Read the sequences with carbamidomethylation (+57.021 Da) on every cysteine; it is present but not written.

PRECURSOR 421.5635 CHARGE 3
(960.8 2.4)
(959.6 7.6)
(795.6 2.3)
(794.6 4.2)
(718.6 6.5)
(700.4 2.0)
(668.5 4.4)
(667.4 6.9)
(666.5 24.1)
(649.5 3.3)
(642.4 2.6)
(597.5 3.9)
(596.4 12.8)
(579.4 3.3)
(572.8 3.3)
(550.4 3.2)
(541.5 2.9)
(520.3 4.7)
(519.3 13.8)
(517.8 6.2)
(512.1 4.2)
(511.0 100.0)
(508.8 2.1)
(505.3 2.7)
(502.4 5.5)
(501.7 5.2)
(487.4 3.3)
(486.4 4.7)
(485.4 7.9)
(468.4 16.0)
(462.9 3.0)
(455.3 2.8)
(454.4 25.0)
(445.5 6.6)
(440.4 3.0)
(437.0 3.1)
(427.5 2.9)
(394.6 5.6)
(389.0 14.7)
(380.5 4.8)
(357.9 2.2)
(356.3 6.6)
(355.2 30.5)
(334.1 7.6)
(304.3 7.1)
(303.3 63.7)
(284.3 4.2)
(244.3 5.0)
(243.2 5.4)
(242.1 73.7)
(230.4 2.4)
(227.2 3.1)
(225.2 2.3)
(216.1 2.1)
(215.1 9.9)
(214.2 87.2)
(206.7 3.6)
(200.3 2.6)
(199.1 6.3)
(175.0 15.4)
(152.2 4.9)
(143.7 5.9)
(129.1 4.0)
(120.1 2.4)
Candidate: MKIIQHAHER (likely, 80%); alternatively KNIFCISPQR (unlikely, 15%)
The fragments do not clearly separate these candidates.
Neutral mass: 1261.669 Da
Assigned peaks, assuming the first: 175.0: y1, 649.5: y5, 389.0: y6(2+), 502.4: y8(2+), 959.6: b8, 242.1: b2-H2O, 355.2: b3-H2O, 468.4: b4-H2O, 596.4: b5-H2O, 597.5: b5-H2O iso1, 960.8: b8 iso1

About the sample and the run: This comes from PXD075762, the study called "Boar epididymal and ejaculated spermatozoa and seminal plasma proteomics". The sample material stems from Sus scrofa domesticus. The study characterises the proteomes of boar epididymal spermatozoa, ejaculated spermatozoa and seminal plasma to identify seminal plasma proteins bound to ejaculated sperm. Pooled samples from several boars were separated by SDS-PAGE into 20 gel bands each, and each band was analysed by nanoLC-MS/MS, in technical triplicate for the sperm samples. Sample conditions: strain: Pietrain; material: epididymal spermatozoa; health: mature fertile; fraction: gel band 14; extract: SDS extraction, SDS-PAGE in-gel tryptic digest. The digest was prepared with trypsin. Fragment spectra were generated by CID and measured on LTQ Orbitrap Velos. Fragment m/z values are accurate only to about 0.5.